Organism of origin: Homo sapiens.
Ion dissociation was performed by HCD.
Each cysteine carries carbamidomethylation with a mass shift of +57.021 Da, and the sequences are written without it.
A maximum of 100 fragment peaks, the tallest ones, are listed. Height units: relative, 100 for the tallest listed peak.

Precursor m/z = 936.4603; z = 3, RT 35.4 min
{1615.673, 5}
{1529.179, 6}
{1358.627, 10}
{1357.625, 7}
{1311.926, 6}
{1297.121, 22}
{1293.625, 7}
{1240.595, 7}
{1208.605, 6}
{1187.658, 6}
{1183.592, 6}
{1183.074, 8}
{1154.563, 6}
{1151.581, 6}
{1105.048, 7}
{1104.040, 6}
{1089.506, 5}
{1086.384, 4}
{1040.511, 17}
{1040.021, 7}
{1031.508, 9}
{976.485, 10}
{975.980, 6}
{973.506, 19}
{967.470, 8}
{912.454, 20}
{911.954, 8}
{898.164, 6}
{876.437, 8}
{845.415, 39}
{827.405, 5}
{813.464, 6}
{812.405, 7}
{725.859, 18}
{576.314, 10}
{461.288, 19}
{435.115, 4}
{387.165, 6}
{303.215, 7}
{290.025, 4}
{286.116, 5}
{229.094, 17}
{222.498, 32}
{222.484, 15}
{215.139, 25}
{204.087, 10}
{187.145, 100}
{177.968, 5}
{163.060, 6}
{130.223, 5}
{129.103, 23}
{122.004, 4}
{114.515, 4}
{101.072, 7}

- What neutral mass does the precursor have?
  Taking the proton mass 1.00728 off the m/z and then multiplying by 3 gives 2806.359 Da.

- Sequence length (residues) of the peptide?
  25 residues.

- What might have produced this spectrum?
  TINNGTQQQAQSM(ox)TTTIKPGDDWKK (confidence 0.99)

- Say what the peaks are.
  a2 (187.145), y7 (845.415), b2 (215.139), y1-H2O (129.103), y23²⁺ (1297.121), y3 (461.288), y8 (973.506), int. NN (229.094), y4 (576.314), y17²⁺ iso1 (976.485), y18-NH3²⁺ (1031.508), y16²⁺ (911.954), b9-H2O (967.470), y21²⁺ (1183.074), y15²⁺ (876.437), y18²⁺ (1040.021), Q immonium (101.072), y14²⁺ (812.405), y20²⁺ (1154.563), y19²⁺ (1104.040), y17²⁺ (975.980), int. NNGT (387.165), y7-H2O (827.405), int. NNG (286.116)

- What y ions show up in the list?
  y3, y4, y7, y8, y14, y15, y16, y17, y18, y19, y20, y21 and y23.

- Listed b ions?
  b2.

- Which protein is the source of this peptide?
  Probable ATP-dependent RNA helicase DDX6 (DDX6, P26196), residues 50 to 74.